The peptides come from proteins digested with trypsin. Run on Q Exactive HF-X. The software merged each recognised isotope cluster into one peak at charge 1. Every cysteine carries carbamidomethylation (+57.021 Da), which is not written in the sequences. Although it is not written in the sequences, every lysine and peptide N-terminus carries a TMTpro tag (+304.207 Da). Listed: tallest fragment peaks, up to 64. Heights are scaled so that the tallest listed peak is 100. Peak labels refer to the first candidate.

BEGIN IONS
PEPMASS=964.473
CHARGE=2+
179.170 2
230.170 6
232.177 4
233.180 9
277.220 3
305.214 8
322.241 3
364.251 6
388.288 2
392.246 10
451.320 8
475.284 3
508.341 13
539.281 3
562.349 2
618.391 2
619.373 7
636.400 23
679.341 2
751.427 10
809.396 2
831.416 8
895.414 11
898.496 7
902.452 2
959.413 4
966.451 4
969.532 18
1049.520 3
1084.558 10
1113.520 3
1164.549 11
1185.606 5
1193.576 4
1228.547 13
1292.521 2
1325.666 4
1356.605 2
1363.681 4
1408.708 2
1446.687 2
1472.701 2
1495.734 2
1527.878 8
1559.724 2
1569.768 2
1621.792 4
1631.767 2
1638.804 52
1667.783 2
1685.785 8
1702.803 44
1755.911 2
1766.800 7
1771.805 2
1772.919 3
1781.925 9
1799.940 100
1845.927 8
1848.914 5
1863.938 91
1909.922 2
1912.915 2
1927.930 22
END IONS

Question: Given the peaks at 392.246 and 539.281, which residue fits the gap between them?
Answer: The interval measures 147.035 and matches methionine (M) with oxidation, residue mass 147.035.

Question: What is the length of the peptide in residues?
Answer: Length: 12 residues.

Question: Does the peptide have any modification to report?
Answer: Yes; oxidation on M2 and oxidation on M4.

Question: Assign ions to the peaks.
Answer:
451.320,y1+ +K
508.341,y2+ +G
636.400,y3+ +Q
751.427,y4+ +D
898.496,y5+ +F
969.532,y6+ +A
1084.558,y7+ +D
1185.606,y8+ +T
392.246,b1+ +S
539.281,b2+ +M[Oxidation]
959.413,b6+
618.391,y3-H2O+
619.373,y3-NH3+
1325.666,y10-CH4SO+
1472.701,y11-CH4SO+
475.284,b2-CH4SO+
679.341,b4-CH4SO+
895.414,b6-CH4SO+
966.451,b7-CH4SO+
1113.520,b8-CH4SO+
1228.547,b9-CH4SO+
1356.605,b10-CH4SO+
364.251,a1+
1927.930,prec+
305.214,cleaved tag

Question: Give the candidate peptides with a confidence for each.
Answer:
  SM[Oxidation]GM[Oxidation]TDAFDQGK 0.99

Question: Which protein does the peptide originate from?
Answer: Leukocyte elastase inhibitor (LOC103051813, A0A9F5IG69), residues 290 to 301.